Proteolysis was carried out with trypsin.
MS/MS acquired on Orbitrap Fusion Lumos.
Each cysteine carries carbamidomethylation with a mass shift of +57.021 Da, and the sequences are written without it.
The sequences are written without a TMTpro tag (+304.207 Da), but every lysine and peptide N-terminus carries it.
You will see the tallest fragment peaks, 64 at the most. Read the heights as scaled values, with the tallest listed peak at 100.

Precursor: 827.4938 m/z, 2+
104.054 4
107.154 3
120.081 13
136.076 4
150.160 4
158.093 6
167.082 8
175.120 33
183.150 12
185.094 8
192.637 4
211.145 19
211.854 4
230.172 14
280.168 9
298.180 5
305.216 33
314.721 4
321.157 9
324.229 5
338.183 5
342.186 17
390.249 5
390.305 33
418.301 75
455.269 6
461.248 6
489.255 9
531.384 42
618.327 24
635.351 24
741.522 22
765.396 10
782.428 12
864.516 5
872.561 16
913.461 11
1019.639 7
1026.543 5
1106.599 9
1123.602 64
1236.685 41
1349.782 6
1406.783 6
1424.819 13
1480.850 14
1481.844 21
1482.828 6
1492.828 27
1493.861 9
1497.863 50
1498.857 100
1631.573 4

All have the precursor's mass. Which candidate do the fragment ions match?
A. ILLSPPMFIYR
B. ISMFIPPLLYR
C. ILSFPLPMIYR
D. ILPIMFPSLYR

ILPIMFPSLYR, labeled D. Matched b and y fragment ions: 6 for A, 4 for B, 6 for C and 13 for D.

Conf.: 99%
Peak annotations: y1 at 175.120, y2 at 338.183, y5 at 635.351, y6 at 782.428, y7 at 913.461, y8 at 1026.543, y9 at 1123.602, y10 at 1236.685, b1 at 418.301, b2 at 531.384, b4 at 741.522, b5 at 872.561, b6 at 1019.639, y1-NH3 at 158.093, y2-NH3 at 321.157, y5-NH3 at 618.327, y6-NH3 at 765.396, a1 at 390.305, internal PS-H2O at 167.082, internal LP-CO at 183.150, internal PS at 185.094, internal LP at 211.145, internal PSL-H2O at 280.168, internal PSL at 298.180, internal LPI at 324.229, internal PIM at 342.186, internal LPIM at 455.269, internal PIMF at 489.255, imm(M) at 104.054, imm(F) at 120.081, imm(Y) at 136.076, cleaved tag at 305.216